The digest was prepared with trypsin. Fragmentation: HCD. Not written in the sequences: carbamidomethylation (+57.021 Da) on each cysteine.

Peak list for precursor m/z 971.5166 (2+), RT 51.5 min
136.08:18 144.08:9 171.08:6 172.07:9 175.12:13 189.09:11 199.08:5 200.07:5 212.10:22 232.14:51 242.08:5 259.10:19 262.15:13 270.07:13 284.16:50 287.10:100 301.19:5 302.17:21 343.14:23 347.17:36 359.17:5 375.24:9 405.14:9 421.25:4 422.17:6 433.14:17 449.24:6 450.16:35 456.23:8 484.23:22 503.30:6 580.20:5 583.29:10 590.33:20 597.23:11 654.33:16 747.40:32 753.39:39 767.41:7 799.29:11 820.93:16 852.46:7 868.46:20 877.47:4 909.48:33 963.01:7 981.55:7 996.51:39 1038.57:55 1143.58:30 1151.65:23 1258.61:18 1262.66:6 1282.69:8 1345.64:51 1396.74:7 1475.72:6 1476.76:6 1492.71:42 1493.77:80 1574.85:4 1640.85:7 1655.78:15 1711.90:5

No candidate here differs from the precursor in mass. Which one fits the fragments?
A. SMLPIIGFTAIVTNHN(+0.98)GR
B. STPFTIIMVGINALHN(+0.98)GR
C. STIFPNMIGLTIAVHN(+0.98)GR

Select C (STIFPNMIGLTIAVHN(+0.98)GR).

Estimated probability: 0.99
Fragment ions: 1038.57 (y10) | 232.14 (y2) | 284.16 (b3-H2O) | 347.17 (y3) | 747.40 (y14++) | 1151.65 (y11) | 343.14 (int(PNM)) | 484.23 (y4) | 212.10 (int(PN)) | 302.17 (b3) | 868.46 (y8) | 820.93 (y15++) | 654.33 (y6) | 175.12 (y1) | 189.09 (b2) | 583.29 (y5) | 1282.69 (y12) | 456.23 (int(PNMI)) | 767.41 (y7) | 981.55 (y9) | 1396.74 (y13) | 963.01 (prec-NH3++) | 1640.85 (y15) | 449.24 (b4) | 1476.76 (y14-NH3) | 171.08 (b2-H2O) | 359.17 (int(FPN)) | 877.47 (y16++) | 421.25 (a4)